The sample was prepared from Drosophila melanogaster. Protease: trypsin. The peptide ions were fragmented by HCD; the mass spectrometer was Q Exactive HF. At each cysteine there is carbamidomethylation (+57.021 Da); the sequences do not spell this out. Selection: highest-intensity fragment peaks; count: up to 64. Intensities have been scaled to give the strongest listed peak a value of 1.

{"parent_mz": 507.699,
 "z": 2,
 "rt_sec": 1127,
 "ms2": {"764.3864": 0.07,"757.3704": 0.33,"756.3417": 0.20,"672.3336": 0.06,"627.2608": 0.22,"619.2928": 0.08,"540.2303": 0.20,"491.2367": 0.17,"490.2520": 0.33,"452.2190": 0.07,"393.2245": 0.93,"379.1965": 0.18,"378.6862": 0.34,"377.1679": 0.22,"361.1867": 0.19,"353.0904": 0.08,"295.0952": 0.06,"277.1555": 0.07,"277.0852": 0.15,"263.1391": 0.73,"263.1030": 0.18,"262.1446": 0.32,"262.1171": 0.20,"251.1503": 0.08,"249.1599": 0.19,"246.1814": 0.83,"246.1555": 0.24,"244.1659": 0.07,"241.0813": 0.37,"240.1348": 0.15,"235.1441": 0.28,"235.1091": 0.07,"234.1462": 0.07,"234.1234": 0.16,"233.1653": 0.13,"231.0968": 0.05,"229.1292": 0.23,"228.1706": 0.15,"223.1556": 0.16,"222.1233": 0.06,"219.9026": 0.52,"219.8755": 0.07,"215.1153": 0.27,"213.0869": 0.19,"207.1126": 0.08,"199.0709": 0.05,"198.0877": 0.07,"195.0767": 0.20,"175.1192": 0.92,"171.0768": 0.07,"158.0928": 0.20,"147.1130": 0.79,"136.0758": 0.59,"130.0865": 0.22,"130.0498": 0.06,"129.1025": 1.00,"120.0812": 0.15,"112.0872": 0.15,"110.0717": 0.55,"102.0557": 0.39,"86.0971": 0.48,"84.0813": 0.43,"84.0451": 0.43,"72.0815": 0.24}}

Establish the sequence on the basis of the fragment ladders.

Precursor (2+) at m/z 507.699: neutral mass 1013.383 Da.

y series (read from the C-terminus; start 19.018, water plus a proton):
y1 147.1130: +128.0952 = K
y2 262.1446: +115.0316 = D
y3 377.1679: +115.0233 = D
y4 540.2303: +163.0624 = Y
y5 627.2608: +87.0305 = S
MH+ minus the last y ion: 387.13 = an unresolved gap

Result: {387.13}SYDDK, incomplete where a mass is shown.

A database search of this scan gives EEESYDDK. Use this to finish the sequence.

EEE accounts for the 387.13 gap (calc. 387.128).
Whole peptide: calculated 1013.383 Da, measured 1013.383.

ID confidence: very strong
Fragment annotation:
- immonium E-H2O, 84.05
- immonium K-NH3, 84.08
- a1, 102.06
- y1-H2O, 129.10
- y1-NH3, 130.09
- immonium Y, 136.08
- y1, 147.11
- a2, 231.10
- b2-H2O, 241.08
- y2, 262.14
- y3, 377.17
- y4, 540.23
- y5, 627.26